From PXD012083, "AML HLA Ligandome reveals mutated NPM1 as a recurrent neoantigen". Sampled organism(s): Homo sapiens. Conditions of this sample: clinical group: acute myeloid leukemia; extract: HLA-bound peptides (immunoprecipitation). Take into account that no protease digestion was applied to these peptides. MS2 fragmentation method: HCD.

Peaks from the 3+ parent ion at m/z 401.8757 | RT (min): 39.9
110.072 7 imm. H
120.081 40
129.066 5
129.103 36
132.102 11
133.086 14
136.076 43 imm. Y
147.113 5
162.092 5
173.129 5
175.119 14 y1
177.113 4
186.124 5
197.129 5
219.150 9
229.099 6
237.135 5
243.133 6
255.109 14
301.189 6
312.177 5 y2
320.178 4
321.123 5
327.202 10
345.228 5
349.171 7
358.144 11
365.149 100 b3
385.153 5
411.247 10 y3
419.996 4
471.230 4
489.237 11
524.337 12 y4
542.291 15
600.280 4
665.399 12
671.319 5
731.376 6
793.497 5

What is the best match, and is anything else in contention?
YNSDTVLVHR
Confidence in the match: very strong

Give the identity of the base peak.
The m/z 365.149 peak is b3, meaning the first 3 residues (YNS), charge 1+.

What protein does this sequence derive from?
Lysine-specific histone demethylase 1A (KDM1A, O60341), residues 242 to 251.